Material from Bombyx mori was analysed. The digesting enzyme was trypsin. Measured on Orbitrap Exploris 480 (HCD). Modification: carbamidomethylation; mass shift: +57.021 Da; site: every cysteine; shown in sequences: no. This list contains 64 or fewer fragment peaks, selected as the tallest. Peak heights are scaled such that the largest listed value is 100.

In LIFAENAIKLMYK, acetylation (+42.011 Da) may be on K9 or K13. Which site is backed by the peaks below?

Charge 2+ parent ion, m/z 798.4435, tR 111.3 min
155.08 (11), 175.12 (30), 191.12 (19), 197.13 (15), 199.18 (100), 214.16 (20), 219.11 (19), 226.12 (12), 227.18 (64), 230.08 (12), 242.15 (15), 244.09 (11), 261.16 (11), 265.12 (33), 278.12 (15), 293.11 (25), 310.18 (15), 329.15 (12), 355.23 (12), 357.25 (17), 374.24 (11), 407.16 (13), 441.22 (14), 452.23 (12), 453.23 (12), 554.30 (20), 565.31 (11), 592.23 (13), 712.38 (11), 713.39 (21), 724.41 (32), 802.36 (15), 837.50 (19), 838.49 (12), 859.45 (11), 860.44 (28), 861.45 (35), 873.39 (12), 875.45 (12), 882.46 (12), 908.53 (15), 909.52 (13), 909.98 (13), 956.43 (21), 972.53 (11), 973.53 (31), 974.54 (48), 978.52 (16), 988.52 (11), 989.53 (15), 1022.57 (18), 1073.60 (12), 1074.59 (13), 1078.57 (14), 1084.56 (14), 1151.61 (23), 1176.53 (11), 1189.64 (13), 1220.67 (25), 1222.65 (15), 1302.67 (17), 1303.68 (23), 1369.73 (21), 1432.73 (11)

y2 at 310.18, y3 at 441.22 and y4 at 554.30: consistent with K9, not with K13. With the modification at K9, the peptide reads LIFAENAIK[Acetyl]LMYK.

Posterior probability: 90%
Explained peaks: a2 = 199.18, b2 = 227.18, y2 = 310.18, internal AIK[Acetyl] = 355.23, b3 = 374.24, y3 = 441.22, y4 = 554.30, y5 = 724.41, y6 = 837.50, y7 = 908.53, y8 = 1022.57, y9 = 1151.61, y10 = 1222.65, y11 = 1369.73